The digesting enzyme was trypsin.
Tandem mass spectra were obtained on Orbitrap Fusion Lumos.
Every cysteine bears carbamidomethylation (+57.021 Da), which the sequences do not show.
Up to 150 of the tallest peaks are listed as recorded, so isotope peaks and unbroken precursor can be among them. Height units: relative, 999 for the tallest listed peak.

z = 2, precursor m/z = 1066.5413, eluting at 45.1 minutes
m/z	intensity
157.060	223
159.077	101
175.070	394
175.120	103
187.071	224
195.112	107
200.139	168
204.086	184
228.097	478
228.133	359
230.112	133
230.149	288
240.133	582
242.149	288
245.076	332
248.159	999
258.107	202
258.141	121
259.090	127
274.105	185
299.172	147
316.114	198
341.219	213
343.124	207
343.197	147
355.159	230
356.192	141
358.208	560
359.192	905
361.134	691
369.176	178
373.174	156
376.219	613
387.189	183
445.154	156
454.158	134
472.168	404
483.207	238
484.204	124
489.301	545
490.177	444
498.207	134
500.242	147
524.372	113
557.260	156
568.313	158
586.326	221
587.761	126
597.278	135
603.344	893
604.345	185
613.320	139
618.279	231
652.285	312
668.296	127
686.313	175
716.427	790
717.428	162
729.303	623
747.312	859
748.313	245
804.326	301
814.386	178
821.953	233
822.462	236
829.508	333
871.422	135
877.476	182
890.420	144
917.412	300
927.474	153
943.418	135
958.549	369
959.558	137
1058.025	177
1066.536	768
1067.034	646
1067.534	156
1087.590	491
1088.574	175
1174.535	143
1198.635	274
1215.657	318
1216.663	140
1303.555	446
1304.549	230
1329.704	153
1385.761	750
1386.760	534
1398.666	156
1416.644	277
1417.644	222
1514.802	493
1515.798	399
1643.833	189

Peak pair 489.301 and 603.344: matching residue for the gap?
Subtraction gives 114.043, which matches the residue mass of asparagine (N) (114.043).

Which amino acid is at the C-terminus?
That is lysine (K).

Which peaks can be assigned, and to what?
  248.159 y2
  376.219 y3
  489.301 y4
  603.344 y5
  716.427 y6
  829.508 y7
  958.549 y8
  1087.590 y9
  1215.657 y10
  1385.761 y12
  1514.802 y13
  821.953 y14^2+
  175.070 b2
  361.134 b4
  490.177 b5
  618.279 b6
  747.312 b7
  804.326 b8
  917.412 b9
  1174.535 b11
  587.761 b11^2+
  1303.555 b12
  652.285 b12^2+
  1416.644 b13
  230.149 y2-H2O
  358.208 y3-H2O
  359.192 y3-NH3
  586.326 y5-NH3
  1198.635 y10-NH3
  877.476 y15-H2O^2+
  157.060 b2-H2O
  228.097 b3-H2O
  343.124 b4-H2O
  472.168 b5-H2O
  729.303 b7-H2O
  1058.025 prec-NH3^2+
  1066.536 prec^2+
  159.077 internal SA
  187.071 internal AD
  200.139 internal LN-CO
  228.133 internal LN
  230.112 internal QT
  240.133 internal EK-H2O
  242.149 internal LQ
  245.076 internal DE
  258.107 internal QE
  258.141 internal EK
  259.090 internal EE
  274.105 internal SAD
  299.172 internal GLQ
  316.114 internal ADE
  341.219 internal ILN
  343.197 internal LQT
  356.192 internal NLQ
  369.176 internal EKE-H2O
  387.189 internal EKE
  604.345 y5 13C
  717.428 y6 13C
  748.313 b7 13C
  822.462 y14^2+ 13C
  959.558 y8 13C
  1067.034 prec^2+ 13C
  1067.534 prec^2+ 13C2
  1216.663 y10 13C
  1304.549 b12 13C
  1386.760 y12 13C
  1417.644 b13 13C
  1515.798 y13 13C

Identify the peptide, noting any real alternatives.
SSADEKEGLQEEILNLQTK (99%)

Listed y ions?
y2, y3, y4, y5, y6, y7, y8, y9, y10, y12, y13 and y14.